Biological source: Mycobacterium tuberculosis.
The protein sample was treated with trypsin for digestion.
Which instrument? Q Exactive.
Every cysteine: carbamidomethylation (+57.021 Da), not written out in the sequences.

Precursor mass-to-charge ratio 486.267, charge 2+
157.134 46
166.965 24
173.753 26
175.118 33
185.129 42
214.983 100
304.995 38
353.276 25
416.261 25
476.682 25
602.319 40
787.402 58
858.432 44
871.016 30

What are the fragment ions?
* 175.12 = y1
* 416.26 = y4
* 602.32 = y6
* 787.40 = y8
* 858.43 = y9
* 185.13 = b2
* 157.13 = a2

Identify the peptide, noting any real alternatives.
  LAGQGEAGLR: secure, 99%

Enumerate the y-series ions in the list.
y1, y4, y6, y8 and y9.

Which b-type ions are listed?
b2.

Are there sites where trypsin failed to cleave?
No, none.

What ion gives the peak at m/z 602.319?
m/z 602.319 is y6: the last 6 residues (GEAGLR), charge 1+.